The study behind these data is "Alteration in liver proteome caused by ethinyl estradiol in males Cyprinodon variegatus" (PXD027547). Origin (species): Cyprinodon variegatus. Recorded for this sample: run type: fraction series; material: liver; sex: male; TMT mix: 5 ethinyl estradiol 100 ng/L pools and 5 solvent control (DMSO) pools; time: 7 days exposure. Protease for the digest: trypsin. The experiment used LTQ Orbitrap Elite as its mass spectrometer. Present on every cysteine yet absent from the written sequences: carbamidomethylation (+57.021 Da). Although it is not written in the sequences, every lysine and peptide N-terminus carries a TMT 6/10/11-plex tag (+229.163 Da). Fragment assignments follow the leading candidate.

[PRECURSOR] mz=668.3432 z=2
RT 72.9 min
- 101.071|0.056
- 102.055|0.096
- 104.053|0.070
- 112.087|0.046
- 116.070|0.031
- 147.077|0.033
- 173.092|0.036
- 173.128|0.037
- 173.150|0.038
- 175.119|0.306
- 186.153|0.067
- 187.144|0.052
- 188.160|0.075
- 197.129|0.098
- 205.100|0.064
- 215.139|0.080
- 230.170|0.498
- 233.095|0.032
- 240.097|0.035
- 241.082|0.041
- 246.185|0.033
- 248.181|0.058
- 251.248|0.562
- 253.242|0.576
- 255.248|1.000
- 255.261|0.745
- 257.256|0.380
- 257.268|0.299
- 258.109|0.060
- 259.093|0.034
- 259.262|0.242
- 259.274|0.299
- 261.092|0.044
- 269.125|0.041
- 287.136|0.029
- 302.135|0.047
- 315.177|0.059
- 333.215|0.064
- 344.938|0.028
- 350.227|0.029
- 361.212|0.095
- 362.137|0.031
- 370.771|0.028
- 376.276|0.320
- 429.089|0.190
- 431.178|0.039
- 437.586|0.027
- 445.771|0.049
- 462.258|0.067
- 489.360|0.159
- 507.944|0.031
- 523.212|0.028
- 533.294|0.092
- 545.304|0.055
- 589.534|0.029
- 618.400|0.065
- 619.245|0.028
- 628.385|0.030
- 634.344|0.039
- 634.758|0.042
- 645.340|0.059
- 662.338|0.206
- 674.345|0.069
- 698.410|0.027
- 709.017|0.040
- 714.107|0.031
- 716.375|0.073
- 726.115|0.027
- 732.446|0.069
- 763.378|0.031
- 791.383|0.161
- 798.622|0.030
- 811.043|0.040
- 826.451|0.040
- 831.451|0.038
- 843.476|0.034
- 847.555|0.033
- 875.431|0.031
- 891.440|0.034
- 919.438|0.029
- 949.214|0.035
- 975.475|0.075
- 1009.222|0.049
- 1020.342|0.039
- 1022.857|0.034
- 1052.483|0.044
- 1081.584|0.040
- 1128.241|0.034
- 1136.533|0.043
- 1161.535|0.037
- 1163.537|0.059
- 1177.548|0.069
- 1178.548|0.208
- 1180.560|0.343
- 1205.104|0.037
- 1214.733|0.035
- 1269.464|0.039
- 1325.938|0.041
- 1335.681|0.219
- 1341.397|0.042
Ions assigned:
175.12 y1 +R
545.30 y4 +QLE
674.35 y5 +E
975.48 y8 +TAE
361.21 b1 +M
462.26 b2 +T
533.29 b3 +A
662.34 b4 +E
791.38 b5 +E
919.44 b6 +Q
287.14 y2-17
333.22 a1
634.34 a4
891.44 a6
1335.68 p
101.07 Imm-Q
102.06 Imm-E
104.05 Imm-M
112.09 Imm-R-17
230.17 cleaved tag
Candidates:
1. MTAEEQLER: high, 90%
PTMs: only the fixed ones; Molecular formula: C52[13C]4H95N14[15N]O20S; Intensity explained: 22%